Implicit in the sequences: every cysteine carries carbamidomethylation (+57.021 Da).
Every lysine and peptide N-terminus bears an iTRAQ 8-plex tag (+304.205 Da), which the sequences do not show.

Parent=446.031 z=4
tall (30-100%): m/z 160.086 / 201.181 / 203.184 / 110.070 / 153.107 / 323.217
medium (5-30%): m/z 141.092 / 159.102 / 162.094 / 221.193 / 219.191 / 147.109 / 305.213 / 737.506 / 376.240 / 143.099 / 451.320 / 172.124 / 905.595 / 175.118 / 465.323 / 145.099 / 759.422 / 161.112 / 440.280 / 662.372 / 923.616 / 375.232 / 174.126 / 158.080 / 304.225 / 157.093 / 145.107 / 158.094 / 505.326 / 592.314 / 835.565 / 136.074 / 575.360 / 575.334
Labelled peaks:
158.094	y1-NH3
175.118	y1
305.213	tag ion
375.232	y3
575.360	y5
662.372	y6
737.506	b1
759.422	y7
905.595	b3-H2O
923.616	b3
Candidate: KVSVPSTVISR
Confidence in the match: 0.90
Mods: only the fixed ones
Elemental formula: C65[13C]14H141N21[15N]2O22
Matched intensity: 16%
Backbone bonds with an ion: 7 of 10
Protein: Ankyrin repeat domain-containing protein 17 (Ankrd17, Q99NH0)

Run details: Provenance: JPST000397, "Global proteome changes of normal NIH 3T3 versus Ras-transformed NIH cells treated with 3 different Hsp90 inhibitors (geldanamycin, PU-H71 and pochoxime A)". Organism(s): Mus musculus. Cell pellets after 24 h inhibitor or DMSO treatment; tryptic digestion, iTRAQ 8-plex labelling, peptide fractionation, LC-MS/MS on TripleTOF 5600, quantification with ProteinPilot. Sample details: material: cultured fibroblast cells; time: 24 h treatment; medium: DMEM with 10% fetal bovine serum; mixed in run: normal NIH-3T3 and Ras-transformed NIH-3T3 cells treated with vehicle (DMSO), geldanamycin, PU-H71 or pochoxime A. Proteolysis: trypsin. Analysis was carried out on TripleTOF 5600.